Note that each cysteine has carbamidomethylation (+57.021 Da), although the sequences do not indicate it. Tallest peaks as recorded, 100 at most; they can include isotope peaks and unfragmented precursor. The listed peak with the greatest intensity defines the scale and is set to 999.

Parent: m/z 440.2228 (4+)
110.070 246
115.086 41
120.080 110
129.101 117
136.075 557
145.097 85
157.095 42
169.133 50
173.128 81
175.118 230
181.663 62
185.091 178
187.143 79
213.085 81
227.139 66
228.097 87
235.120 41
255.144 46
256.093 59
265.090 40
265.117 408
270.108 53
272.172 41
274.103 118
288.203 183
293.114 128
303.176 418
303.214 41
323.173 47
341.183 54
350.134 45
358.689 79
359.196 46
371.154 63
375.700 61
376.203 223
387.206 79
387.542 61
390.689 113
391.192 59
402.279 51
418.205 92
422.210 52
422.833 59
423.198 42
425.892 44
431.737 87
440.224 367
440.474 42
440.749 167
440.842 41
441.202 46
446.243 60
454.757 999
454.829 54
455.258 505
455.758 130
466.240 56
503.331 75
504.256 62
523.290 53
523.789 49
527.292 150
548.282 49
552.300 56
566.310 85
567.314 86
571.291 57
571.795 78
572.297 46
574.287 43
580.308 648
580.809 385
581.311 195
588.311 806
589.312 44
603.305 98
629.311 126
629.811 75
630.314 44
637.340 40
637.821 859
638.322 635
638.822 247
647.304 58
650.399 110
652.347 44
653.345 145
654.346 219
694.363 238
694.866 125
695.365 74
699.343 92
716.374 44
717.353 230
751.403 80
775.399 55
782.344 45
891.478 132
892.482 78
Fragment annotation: 175.118 = y1, 272.172 = y2, 527.292 = y5, 454.757 = y8 2+, 523.290 = y9 2+, 580.308 = y11 2+, 387.206 = y11 3+, 637.821 = y12 2+, 694.363 = y13 2+, 213.085 = b2, 270.108 = b3, 371.154 = b4, 255.144 = y2-NH3, 891.478 = y8-NH3, 446.243 = y8-NH3 2+, 571.795 = y11-NH3 2+, 629.311 = y12-NH3 2+, 185.091 = a2, 440.224 = precursor 4+, 256.093 = DGT-H2O internal, 274.103 = DGT internal, 637.340 = PQRPAS internal, 110.070 = imm. H, 387.542 = y11 3+ iso1, 440.474 = precursor 4+ iso1, 455.258 = y8 2+ iso1, 455.758 = y8 2+ iso2, 523.789 = y9 2+ iso1, 572.297 = y11-NH3 2+ iso1, 580.809 = y11 2+ iso1, 581.311 = y11 2+ iso2, 629.811 = y12-NH3 2+ iso1, 630.314 = y12-NH3 2+ iso2, 638.322 = y12 2+ iso1, 638.822 = y12 2+ iso2, 694.866 = y13 2+ iso1, 695.365 = y13 2+ iso2, 892.482 = y8-NH3 iso1
Peptide call: PDGTIDGGHPQRPASPR
Probability correct: 99%
PTMs: none | Chemical formula: C73H116N26O25 | Calculated monoisotopic mass: 1756.8605 Da | Mass error: +0.9 ppm | Backbone bonds with an ion: 10 of 16 | Source protein: Probable exodeoxyribonuclease III protein XthA (Exonuclease III) (EXO III) (AP endonuclease VI) (xthA, P96273) | Residues: 2-18 | Neutral mass: 1756.862 Da

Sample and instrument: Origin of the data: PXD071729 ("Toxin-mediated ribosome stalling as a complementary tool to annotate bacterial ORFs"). Taxonomy: Mycobacterium tuberculosis H37Rv. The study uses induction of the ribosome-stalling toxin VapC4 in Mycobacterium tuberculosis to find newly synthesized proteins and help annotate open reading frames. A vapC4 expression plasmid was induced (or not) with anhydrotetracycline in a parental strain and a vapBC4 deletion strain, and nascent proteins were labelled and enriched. Cleavage enzyme: trypsin. These spectra were measured on Orbitrap Eclipse.